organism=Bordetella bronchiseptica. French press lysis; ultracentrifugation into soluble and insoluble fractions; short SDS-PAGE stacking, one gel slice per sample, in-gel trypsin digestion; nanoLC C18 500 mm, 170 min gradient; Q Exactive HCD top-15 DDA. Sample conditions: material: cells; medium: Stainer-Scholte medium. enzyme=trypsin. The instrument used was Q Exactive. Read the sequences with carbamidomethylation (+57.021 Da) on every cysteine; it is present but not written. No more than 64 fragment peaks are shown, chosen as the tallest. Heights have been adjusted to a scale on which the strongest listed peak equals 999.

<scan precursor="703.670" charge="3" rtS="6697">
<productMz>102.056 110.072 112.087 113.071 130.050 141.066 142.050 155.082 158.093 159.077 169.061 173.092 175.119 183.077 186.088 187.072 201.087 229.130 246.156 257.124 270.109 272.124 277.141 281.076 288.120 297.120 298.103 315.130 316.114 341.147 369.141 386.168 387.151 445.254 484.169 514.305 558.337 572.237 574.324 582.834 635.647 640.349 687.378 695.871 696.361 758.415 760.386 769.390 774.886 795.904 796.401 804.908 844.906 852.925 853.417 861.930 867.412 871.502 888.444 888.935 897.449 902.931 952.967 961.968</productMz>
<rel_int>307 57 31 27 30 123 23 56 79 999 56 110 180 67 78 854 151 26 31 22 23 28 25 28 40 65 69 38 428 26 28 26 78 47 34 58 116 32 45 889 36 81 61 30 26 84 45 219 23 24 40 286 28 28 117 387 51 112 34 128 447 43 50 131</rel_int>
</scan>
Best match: DAEANAEEDHRLAELAQAR (near certain, 99%)
Molecular formula: C85H137N29O34; Intensity explained: 93%; Backbone bonds with an ion: 15 of 18; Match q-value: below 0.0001; Protein's organism: Bordetella bronchiseptica
Assigned peaks: 102.056: immonium E | 110.072: immonium H | 112.087: immonium R-17 | 158.093: y1-17 | 159.077: a2 | 169.061: b2-18 | 173.092: AE-28 internal | 175.119: y1 | 183.077: AE-18 internal | 186.088: AN internal | 187.072: b2 | 201.087: AE internal | 229.130: y2-17 | 246.156: y2 | 257.124: ANA internal | 272.124: AEA internal | 288.120: a3 | 297.120: EAN-18 internal | 298.103: b3-18 | 315.130: EAN internal | 316.114: b3 | 369.141: b4-18 | 386.168: AEAN internal | 387.151: b4 | 445.254: y4 | 484.169: b5-17 | 514.305: y9^2 | 558.337: y5 | 572.237: b6 | 574.324: y10-17^2 | 582.834: y10^2 | 640.349: y11^2 | 687.378: y6 | 696.361: y12-17^2 | 758.415: y7 | 760.386: y13-18^2 | 769.390: y13^2 | 795.904: y14-18^2 | 796.401: y14-17^2 | 804.908: y14^2 | 852.925: y15-18^2 | 853.417: y15-17^2 | 861.930: y15^2 | 871.502: y8 | 888.444: y16-18^2 | 888.935: y16-17^2 | 897.449: y16^2 | 952.967: y17-18^2 | 961.968: y17^2